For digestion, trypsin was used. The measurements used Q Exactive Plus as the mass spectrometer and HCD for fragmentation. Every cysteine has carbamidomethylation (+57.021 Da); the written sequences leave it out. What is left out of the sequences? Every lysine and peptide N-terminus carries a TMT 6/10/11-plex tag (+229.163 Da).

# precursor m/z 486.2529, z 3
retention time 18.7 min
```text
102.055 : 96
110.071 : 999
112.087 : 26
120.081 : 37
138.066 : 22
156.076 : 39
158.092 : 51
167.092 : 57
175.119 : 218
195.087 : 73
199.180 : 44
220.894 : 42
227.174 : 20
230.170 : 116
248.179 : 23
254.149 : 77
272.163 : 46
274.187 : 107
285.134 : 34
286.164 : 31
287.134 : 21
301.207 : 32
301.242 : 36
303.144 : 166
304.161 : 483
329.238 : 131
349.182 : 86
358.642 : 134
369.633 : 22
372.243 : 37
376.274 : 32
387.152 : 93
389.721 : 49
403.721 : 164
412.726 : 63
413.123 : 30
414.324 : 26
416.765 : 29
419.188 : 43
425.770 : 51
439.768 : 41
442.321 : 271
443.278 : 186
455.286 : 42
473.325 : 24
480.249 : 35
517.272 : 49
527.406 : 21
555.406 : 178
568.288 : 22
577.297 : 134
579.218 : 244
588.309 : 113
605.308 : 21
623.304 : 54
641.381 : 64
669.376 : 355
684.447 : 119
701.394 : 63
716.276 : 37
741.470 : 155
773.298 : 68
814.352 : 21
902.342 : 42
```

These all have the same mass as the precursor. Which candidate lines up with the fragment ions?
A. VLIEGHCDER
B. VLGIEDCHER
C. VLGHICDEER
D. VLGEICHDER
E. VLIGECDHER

A
Count of matched b and y ions: 16 for A, 8 for B, 5 for C, 9 for D and 10 for E.

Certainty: 99%
Peak identities: immonium H at 110.071; y2 at 304.161; b2 at 442.321; y4 at 579.218; y1 at 175.119; b3 at 555.406; b5 at 741.470; y5++ at 358.642; b8++ at 577.297; b1 at 329.238; b4 at 684.447; cleaved tag at 230.170; immonium E at 102.055; y6++ at 387.152; internal GH at 195.087; y6 at 773.298; internal GH-CO at 167.092; y1-NH3 at 158.092; internal LI-CO at 199.180; y3 at 419.188; y7 at 902.342; b6++ at 439.768; y5 at 716.276; a1 at 301.242; precursor-H2O+++ at 480.249; internal HCD at 413.123; a2 at 414.324; immonium R-NH3 at 112.087; b8-H2O++ at 568.288; a3 at 527.406; y2-NH3 at 287.134; internal LI at 227.174